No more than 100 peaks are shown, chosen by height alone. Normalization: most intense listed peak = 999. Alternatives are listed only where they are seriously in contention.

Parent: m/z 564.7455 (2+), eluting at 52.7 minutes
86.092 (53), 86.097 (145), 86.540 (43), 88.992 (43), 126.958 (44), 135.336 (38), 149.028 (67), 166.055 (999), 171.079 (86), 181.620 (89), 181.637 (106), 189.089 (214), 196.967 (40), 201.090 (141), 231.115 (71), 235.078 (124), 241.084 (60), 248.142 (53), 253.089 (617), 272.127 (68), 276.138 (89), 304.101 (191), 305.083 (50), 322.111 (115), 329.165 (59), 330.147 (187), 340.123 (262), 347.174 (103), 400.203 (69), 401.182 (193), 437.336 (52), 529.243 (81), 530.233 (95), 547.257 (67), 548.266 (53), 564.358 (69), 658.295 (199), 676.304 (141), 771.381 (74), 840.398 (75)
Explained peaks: 86.10 (imm(L/I)), 166.06 (y1+), 189.09 (y2-CH4SO+), 201.09 (AE internal), 235.08 (y2-H2O+), 248.14 (a2+), 253.09 (y2+), 272.13 (AAE internal), 276.14 (b2+), 322.11 (y3-H2O+), 329.17 (b3-H2O+), 330.15 (b3-NH3+), 340.12 (y3+), 347.17 (b3+), 400.20 (b4-H2O+), 401.18 (b4-NH3+), 529.24 (b5-H2O+), 530.23 (b5-NH3+), 547.26 (b5+), 658.30 (b6-H2O+), 676.30 (b6+), 771.38 (b7-H2O+)
Candidate peptides:
  QFAAEEISSM(ox) (prob. 99%)
Molecular formula: C47H73N11O19S
Matched intensity: 77%
Bonds covered: 7 of 9
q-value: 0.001
Neutral mass: 1127.476 Da
Residues whose order the peaks leave open: Q1-F2, A4-E5

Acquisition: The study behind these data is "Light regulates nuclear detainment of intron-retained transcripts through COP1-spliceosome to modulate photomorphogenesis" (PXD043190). organism=Arabidopsis thaliana. Recorded for this sample: genotype: DCS2 overexpression (YFP tag); treatment: immunoprecipitation bait DCS2 (YFP tag). Protease: trypsin. Fragmentation by HCD; spectra measured on Orbitrap Fusion.